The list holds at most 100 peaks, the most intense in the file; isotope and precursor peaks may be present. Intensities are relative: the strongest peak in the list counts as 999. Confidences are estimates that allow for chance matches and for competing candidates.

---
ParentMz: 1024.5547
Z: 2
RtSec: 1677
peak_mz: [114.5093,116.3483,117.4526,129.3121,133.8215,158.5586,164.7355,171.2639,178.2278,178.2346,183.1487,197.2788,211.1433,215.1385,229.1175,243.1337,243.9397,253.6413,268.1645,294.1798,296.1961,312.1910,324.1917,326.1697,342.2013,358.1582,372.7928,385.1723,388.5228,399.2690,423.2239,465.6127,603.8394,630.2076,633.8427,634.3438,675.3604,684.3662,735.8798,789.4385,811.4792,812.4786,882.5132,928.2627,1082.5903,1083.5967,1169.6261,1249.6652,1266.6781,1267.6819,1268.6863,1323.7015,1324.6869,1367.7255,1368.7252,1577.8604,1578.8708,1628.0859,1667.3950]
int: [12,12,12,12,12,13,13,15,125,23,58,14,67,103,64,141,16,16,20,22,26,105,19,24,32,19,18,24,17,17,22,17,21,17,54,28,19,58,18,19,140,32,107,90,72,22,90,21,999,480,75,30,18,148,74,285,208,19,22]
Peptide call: ELVEPLTPSGE[+14.0157]APNQALLR, probable, 90%
PTMs: methylation on E11
Elemental formula: C90H150N24O30
Explained intensity: 83%
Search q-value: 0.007
Protein: Epidermal growth factor receptor (EGFR, P00533)
Residues: 687-705
Taxon: Homo sapiens
Residues the ladder does not order: E1-L2, P5-L6, G10-E11, P13-R19
Fragment ions: 183.1487 is int. PL-CO, 211.1433 is int. PL, 215.1385 is a2, 229.1175 is int. VE, 243.1337 is b2, 294.1798 is int. PLT-H2O, 312.1910 is int. PLT, 324.1917 is b3-H2O, 326.1697 is int. VEP, 342.2013 is b3, 385.1723 is int. PSGE[+14.0157], 633.8427 is y12++, 634.3438 is y12++ isotope, 675.3604 is y13-H2O++, 684.3662 is y13++, 789.4385 is y15++, 811.4792 is y7, 812.4786 is y7 isotope, 882.5132 is y8, 1082.5903 is y10, 1083.5967 is y10 isotope, 1169.6261 is y11, 1266.6781 is y12, 1267.6819 is y12 isotope, 1268.6863 is y12 2nd isotope, 1367.7255 is y13, 1368.7252 is y13 isotope, 1577.8604 is y15, 1578.8708 is y15 isotope

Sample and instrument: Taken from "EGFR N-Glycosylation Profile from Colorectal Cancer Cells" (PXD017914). Source species: Homo sapiens. Experimental condition: material: EGFR immunoprecipitate from colorectal cancer cells (in-gel digest); extract: EGFR immunoprecipitation, ~170 kDa gel band. Enzymatic digestion was performed using trypsin. MS instrument: Orbitrap Fusion | fragmentation: HCD.